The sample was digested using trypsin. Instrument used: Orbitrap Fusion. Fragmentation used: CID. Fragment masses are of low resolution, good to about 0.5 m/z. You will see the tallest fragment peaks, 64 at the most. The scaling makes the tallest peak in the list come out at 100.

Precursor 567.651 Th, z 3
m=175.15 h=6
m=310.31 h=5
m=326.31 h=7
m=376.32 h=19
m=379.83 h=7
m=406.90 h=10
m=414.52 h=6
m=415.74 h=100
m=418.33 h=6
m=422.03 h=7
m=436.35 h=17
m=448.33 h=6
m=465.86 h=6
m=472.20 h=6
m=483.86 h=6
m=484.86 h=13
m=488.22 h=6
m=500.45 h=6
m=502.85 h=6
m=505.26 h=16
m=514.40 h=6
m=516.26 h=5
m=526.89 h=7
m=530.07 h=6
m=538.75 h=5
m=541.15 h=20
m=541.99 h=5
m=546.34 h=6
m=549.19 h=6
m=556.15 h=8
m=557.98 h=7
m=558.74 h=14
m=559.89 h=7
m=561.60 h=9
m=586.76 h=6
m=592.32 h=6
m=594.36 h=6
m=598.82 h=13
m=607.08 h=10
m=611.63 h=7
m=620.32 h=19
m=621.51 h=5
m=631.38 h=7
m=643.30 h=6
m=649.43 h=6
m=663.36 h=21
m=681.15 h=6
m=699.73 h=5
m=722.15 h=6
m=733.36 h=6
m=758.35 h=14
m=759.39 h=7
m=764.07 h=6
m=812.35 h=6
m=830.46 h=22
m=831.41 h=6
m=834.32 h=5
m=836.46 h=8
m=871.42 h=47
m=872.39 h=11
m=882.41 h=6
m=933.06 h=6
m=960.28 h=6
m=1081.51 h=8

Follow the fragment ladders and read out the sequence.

Precursor neutral mass is 1699.931 Da (m/z 567.651, charge state 3+).

y ions, from the C-terminus, starting at water plus a proton (19.018):
y1 376.32: +357.30 = K(+229.16)
y2 505.26: +128.94 = E
y3 620.32: +115.06 = D
y4 733.36: +113.04 = L/I
y5 830.46: +97.10 = P
From the end of the y ladder to the whole peptide (MH+): 870.48 = a stretch that the mass alone does not identify

b ions in order from the N-terminus, measured from a proton (1.007):
b(n) 514.40: +513.39 = a gap consistent with K(+229.16) + R
b(n) 643.30: +128.90 = E
b(n) 758.35: +115.05 = D
b(n) 871.42: +113.07 = L/I
b(n) 1081.51: +210.09 = a gap consistent with L/I + P
Step from the last b ion to MH+ less water: 601.42 = a stretch that the mass alone does not identify

So far the sequence reads <513.39>EDLPLDEK[TMT6plex], with masses in place of the unread parts. Read L as L or I.

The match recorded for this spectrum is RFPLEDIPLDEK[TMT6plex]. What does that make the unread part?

RFPL weighs 513.306, for the gap of 513.39.
Peptide mass: 1699.935 Da (calculated).

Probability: 99%
Ion assignments: y1 (376.32) | b6 2+ (379.83) | y5 2+ (415.74) | b7 2+ (436.35) | y6 2+ (472.20) | b8 2+ (484.86) | y2-NH3 (488.22) | y2 (505.26) | b4 (514.40) | b9 2+ (541.15) | p-H2O 3+ (561.60) | y8 2+ (594.36) | b10 2+ (598.82) | y3 (620.32) | y3 isotope (621.51) | b5 (643.30) | b11 2+ (663.36) | y4 (733.36) | b6 (758.35) | b6 isotope (759.39) | y5 (830.46) | y5 isotope (831.41) | b7 (871.42) | b7 isotope (872.39) | b9 (1081.51)